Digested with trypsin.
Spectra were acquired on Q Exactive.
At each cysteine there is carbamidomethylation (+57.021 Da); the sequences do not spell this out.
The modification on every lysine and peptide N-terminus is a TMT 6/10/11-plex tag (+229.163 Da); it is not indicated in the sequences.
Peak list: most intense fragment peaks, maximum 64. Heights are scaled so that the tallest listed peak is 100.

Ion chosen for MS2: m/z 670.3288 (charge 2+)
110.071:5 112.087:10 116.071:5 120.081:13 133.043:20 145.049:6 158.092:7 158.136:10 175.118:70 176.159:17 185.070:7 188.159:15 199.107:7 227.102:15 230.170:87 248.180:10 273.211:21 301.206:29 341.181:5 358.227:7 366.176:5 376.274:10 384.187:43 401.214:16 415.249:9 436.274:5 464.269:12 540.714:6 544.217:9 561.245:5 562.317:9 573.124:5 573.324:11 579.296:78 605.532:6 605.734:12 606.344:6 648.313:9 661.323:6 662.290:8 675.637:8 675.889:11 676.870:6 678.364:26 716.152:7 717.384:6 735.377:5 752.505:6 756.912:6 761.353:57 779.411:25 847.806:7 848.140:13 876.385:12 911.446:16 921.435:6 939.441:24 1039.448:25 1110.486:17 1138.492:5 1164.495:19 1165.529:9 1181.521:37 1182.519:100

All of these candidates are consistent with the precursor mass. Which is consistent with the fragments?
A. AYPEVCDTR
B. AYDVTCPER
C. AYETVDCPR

Answer: B
Totals of matched b and y ions: 6 for A, 14 for B and 6 for C.

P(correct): 0.99
Peak annotations: y1 at 175.118, y3 at 401.214, y4 at 561.245, y5 at 662.290, y6 at 761.353, y7 at 876.385, y8 at 1039.448, b1 at 301.206, b2 at 464.269, b3 at 579.296, b4 at 678.364, b5 at 779.411, b6 at 939.441, b8 at 1165.529, y1-NH3 at 158.092, y3-NH3 at 384.187, y4-NH3 at 544.217, b6-H2O at 921.435, a1 at 273.211, a2 at 436.274, a6 at 911.446, p-H2O(2+) at 661.323, internal-PE-CO at 199.107, internal-PE at 227.102, immonium R-NH3 at 112.087, immonium C(cam) at 133.043, whole tag at 230.170